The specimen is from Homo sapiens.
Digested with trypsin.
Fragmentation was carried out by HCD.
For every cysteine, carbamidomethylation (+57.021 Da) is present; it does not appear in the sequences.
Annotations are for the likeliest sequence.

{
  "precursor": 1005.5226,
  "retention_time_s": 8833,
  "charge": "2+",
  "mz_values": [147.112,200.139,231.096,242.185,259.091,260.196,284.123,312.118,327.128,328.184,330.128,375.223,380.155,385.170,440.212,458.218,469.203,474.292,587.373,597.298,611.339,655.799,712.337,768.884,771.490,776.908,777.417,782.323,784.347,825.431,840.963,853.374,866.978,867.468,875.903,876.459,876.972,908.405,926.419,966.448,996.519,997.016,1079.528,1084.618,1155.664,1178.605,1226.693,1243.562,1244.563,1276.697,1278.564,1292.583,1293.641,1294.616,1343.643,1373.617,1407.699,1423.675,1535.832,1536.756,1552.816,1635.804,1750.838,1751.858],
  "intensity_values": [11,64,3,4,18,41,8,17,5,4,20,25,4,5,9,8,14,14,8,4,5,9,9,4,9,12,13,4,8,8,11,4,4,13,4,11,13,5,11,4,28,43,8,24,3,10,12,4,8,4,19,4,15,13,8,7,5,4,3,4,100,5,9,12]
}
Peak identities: 147.112: y1 +K, 260.196: y2 +I, 375.223: y3 +D, 474.292: y4 +V, 587.373: y5 +L, 771.490: y7 +AL, 1084.618: y10 +PSE, 1155.664: y11 +A, 1226.693: y12 +A, 1552.816: y16, 776.908: y16²⁺, 840.963: y17²⁺ +K, 259.091: b2 +EE, 330.128: b3 +A, 458.218: b4 +K, 784.347: b8, 926.419: b10 +AA, 655.799: b14²⁺, 1423.675: b15 +L, 712.337: b15²⁺, 1536.756: b16 +L, 768.884: b16²⁺, 1635.804: b17 +V, 1750.838: b18 +D, 242.185: y2-H2O, 867.468: y18-H2O²⁺, 312.118: b3-H2O, 440.212: b4-H2O, 908.405: b10-H2O, 1292.583: b14-H2O, 231.096: a2, 996.519: p-H2O²⁺, 997.016: p-NH3²⁺, 200.139: internal-AK, 327.128: internal-PGGD, 328.184: internal-LVD, 385.170: internal-APSE, 469.203: internal-PGGDAA, 611.339: internal-PSEALL
Shortlist:
1. EEAKPGGDAAPSEALLVDIK (0.99)
PTMs: none
Formula: C87H144N22O32
Calculated monoisotopic mass: 2009.0317 Da
Share of listed intensity explained: 75%
Source protein: G2 and S phase-expressed protein 1 (GTSE1, Q9NYZ3)
Residues: 630-649
Taxon: Homo sapiens
Neutral mass: 2009.031 Da